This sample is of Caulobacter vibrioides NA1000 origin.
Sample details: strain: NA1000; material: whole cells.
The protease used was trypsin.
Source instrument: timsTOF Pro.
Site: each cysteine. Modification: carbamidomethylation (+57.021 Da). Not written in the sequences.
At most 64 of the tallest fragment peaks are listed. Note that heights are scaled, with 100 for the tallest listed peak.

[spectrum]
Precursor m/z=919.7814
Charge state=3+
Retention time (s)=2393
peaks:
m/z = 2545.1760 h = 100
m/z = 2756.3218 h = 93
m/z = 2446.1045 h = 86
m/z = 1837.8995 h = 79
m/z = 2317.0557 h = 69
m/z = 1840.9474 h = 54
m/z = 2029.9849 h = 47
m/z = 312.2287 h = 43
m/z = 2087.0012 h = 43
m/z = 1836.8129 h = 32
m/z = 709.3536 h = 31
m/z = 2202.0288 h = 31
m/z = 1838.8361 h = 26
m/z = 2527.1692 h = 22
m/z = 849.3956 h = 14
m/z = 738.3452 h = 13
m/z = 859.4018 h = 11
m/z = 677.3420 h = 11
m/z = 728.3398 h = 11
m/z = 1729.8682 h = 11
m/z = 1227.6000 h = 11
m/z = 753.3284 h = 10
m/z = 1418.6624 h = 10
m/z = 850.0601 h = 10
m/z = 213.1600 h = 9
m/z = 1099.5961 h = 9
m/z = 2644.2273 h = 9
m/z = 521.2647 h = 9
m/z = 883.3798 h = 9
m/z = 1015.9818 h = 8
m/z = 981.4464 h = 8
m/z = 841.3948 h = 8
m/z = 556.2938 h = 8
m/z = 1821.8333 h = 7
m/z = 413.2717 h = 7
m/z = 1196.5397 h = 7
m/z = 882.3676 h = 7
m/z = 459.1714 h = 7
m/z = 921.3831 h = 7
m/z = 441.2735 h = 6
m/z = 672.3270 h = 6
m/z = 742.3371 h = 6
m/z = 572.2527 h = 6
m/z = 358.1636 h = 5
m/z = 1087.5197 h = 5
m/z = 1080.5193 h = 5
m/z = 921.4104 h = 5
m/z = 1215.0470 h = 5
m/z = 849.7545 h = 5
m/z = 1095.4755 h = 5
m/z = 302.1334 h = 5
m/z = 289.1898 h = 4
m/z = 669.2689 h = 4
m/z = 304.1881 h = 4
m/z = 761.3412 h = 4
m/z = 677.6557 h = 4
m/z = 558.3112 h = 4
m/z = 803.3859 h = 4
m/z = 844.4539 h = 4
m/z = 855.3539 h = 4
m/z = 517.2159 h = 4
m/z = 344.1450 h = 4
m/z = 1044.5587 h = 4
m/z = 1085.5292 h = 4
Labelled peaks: 213.16 b2 | 312.23 b3 | 344.15 int VED | 441.27 b4 | 459.17 int VEDD | 521.26 y9++ | 556.29 b5 | 709.35 y6 | 728.34 b7 | 1015.98 b20-H2O++ | 1215.05 y23-NH3++ | 1227.60 y11 | 2029.98 y19 | 2087.00 y20 | 2202.03 y21 | 2317.06 y22 | 2446.10 y23 | 2527.17 y24-H2O | 2545.18 y24 | 2644.23 y25
Match: IVVEDDGPGFTSEALADFGKPYNSTK (probable)
Mods: none | Elemental formula: C123H185N29O43 | Theoretical neutral mass: 2756.3181 Da | Bonds covered: 10 of 25 | Protein: histidine kinase (CCNA_01846, A0A0H3C988) | Residues: 374-399 | Organism: Caulobacter vibrioides | Precursor neutral mass: 2756.322 Da
Further peaks fit a co-eluting peptide: TAETELDVVEGMQFDR, 2+, precursor 920.42. Ions: 302.13 b3 | 859.40 b8 | 981.45 y8 | 1080.52 y9 | 1087.52 b10